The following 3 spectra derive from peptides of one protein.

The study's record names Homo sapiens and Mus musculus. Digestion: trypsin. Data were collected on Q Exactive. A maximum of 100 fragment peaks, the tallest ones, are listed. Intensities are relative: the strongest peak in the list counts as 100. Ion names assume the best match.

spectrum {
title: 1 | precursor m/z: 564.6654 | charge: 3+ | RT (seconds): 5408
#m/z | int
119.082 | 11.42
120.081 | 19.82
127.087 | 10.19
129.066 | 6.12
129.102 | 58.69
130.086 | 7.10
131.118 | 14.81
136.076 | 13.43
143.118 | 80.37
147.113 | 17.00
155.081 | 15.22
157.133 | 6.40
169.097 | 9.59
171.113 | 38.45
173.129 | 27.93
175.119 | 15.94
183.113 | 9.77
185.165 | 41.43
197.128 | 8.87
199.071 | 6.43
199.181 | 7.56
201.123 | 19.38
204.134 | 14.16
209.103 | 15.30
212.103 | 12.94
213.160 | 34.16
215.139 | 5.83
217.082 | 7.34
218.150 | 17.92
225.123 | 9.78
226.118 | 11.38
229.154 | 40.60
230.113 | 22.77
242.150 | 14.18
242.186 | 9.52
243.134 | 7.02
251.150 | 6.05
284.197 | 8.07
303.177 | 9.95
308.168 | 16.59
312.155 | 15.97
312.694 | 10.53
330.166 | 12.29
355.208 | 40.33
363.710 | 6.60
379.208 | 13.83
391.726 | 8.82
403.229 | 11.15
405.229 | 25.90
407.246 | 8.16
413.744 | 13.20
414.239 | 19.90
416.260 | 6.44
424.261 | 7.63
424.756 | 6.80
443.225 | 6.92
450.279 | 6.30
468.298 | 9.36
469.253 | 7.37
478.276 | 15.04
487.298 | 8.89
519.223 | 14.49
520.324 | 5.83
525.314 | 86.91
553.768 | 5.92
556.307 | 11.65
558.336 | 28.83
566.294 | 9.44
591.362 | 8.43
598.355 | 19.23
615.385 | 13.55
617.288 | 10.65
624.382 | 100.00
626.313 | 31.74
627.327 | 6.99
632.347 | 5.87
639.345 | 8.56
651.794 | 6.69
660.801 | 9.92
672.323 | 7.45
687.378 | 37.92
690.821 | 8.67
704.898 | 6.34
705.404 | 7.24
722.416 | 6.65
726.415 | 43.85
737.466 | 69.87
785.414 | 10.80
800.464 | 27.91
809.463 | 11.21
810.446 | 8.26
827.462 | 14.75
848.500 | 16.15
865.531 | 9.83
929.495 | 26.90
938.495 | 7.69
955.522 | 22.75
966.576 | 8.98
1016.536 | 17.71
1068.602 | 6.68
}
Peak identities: 147.113 y1+, 218.150 y2+, 355.208 y3+, 468.298 y4+, 525.314 y5+, 624.382 y6+, 312.694 y6++, 737.466 y7+, 865.531 y8+, 966.576 y9+, 704.898 y13++, 171.113 b2+, 284.197 b3+, 598.355 b6+, 726.415 b7+, 363.710 b7++, 827.462 b8+, 414.239 b8++, 955.522 b9+, 1068.602 b10+, 129.102 y1-H2O+, 130.086 y1-NH3+, 201.123 y2-NH3+, 450.279 y4-H2O+, 848.500 y8-NH3+, 424.756 y8-NH3++, 405.229 b8-H2O++, 938.495 b9-NH3+, 469.253 b9-H2O++, 143.118 a2+, 185.165 internal LV-CO, 209.103 internal HA, 212.103 internal QT-H2O, 213.160 internal LV, 230.113 internal QT, 242.150 internal QL, 242.186 internal LK, 251.150 internal LH, 379.208 internal GLHA, 443.225 internal KDAQ, 705.404 y13++ isotope
Ranking:
1. GLLKDAQTQLVGLHAK, 99%
Looks chimeric with: LSELEAALQR [z=2] - 175.119 y1+, 303.177 y2+, 330.166 b3+, 416.260 y3+, 487.298 y4+, 558.336 y5+, 687.378 y6+, 800.464 y7+, 1016.536 y9+

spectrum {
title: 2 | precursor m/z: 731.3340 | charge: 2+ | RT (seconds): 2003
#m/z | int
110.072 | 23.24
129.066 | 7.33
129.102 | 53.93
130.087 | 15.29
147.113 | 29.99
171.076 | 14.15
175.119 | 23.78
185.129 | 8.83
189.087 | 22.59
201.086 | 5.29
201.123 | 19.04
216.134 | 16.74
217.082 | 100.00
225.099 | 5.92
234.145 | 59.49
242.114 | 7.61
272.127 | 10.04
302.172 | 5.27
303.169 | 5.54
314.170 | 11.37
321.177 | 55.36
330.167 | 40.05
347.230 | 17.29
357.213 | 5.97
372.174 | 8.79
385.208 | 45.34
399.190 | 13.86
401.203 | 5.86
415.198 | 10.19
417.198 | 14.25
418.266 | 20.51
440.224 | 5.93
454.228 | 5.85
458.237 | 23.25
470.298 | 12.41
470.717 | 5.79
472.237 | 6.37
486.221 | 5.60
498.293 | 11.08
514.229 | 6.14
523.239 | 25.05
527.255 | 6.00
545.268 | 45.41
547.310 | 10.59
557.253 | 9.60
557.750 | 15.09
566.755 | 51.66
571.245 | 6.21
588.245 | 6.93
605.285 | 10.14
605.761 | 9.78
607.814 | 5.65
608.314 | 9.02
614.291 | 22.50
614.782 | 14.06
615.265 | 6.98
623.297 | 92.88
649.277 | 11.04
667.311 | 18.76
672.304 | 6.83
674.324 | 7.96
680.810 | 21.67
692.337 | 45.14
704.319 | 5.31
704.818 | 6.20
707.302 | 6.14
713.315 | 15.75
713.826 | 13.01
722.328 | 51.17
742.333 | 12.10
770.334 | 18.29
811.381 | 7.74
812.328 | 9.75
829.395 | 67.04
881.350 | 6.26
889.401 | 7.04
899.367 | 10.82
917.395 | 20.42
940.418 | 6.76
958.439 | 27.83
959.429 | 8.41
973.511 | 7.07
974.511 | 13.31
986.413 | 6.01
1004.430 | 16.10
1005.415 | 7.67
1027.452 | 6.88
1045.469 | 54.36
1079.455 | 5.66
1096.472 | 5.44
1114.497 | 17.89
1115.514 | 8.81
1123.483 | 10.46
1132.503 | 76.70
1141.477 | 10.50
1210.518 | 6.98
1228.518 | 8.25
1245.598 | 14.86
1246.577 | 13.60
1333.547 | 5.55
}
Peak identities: 147.113 y1+, 234.145 y2+, 321.177 y3+, 458.237 y4+, 545.268 y5+, 692.337 y6+, 829.395 y7+, 415.198 y7++, 958.439 y8+, 1045.469 y9+, 523.239 y9++, 1132.503 y10+, 566.755 y10++, 623.297 y11++, 680.810 y12++, 217.082 b2+, 330.167 b3+, 417.198 b4+, 770.334 b7+, 917.395 b8+, 1004.430 b9+, 571.245 b10++, 1228.518 b11+, 129.102 y1-H2O+, 130.087 y1-NH3+, 216.134 y2-H2O+, 303.169 y3-H2O+, 440.224 y4-H2O+, 527.255 y5-H2O+, 674.324 y6-H2O+, 811.381 y7-H2O+, 470.717 y8-H2O++, 1027.452 y9-H2O+, 514.229 y9-H2O++, 1114.497 y10-H2O+, 557.750 y10-H2O++, 614.291 y11-H2O++, 614.782 y11-NH3++, 399.190 b4-H2O+, 486.221 b5-H2O+, 615.265 b6-H2O+, 986.413 b9-H2O+, 1123.483 b10-H2O+, 1210.518 b11-H2O+, 605.761 b11-H2O++, 649.277 b12-H2O++, 189.087 a2+, 302.172 a3+, 742.333 a7+, 889.401 a8+, 722.328 precursor-H2O++, 201.123 internal LS, 225.099 internal SH, 110.072 immonium H
Ranking:
1. TDLSSEHFSHSSK, 99%

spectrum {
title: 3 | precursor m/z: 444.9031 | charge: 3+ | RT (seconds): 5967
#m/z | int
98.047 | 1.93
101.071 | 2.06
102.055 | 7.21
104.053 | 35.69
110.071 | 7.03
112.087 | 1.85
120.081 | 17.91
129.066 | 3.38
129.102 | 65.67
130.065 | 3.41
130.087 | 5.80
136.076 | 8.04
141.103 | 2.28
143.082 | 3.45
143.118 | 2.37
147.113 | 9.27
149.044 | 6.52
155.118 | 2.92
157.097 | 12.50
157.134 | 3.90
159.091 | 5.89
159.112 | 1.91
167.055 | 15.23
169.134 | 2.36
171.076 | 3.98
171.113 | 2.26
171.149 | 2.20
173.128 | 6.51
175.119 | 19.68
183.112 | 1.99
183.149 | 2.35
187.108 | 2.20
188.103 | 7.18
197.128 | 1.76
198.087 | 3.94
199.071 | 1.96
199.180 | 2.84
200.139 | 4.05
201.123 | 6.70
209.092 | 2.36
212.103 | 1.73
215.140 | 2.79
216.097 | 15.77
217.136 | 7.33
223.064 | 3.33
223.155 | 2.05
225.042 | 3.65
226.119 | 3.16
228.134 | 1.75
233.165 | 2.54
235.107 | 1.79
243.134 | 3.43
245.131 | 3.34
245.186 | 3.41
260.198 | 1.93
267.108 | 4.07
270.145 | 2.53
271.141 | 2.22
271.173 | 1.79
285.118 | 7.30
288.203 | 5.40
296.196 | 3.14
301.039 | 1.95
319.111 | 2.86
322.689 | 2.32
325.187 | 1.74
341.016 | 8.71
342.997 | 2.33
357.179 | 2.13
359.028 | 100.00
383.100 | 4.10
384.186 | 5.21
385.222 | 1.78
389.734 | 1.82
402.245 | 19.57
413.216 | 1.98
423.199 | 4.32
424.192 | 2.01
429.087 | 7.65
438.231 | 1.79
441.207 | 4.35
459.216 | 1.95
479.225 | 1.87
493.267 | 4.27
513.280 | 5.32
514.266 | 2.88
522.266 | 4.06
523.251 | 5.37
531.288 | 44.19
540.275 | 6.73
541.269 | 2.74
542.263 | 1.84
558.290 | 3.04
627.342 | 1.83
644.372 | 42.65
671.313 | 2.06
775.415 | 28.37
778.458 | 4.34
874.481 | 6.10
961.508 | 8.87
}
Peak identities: 175.119 y1+, 288.203 y2+, 402.245 y3+, 531.288 y4+, 644.372 y5+, 322.689 y5++, 775.415 y6+, 874.481 y7+, 961.508 y8+, 157.097 b2+, 271.141 b3+, 459.216 b5+, 558.290 b6+, 271.173 y2-NH3+, 385.222 y3-NH3+, 513.280 y4-H2O+, 514.266 y4-NH3+, 627.342 y5-NH3+, 441.207 b5-H2O+, 540.275 b6-H2O+, 671.313 b7-H2O+, 129.102 a2+, 159.112 internal SV-CO, 187.108 internal SV, 188.103 internal NT-CO, 198.087 internal NT-H2O, 200.139 internal NL-CO, 215.140 internal LE-CO, 216.097 internal NT, 217.136 internal ML-CO, 228.134 internal NL, 243.134 internal LE, 245.131 internal ML, 357.179 internal LEN, 102.055 immonium E, 104.053 immonium M, 112.087 immonium R-NH3
Ranking:
1. GVNTSVMLENLR, 99%

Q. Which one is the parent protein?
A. Sperm-associated antigen 5 (SPAG5, Q96R06, Homo sapiens).

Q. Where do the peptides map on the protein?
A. TDLSSEHFSHSSK (76-88), GVNTSVMLENLR (349-360), GLLKDAQTQLVGLHAK (611-626).

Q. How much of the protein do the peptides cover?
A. Residues covered: 41; residues in the protein: 1193; coverage: 3%.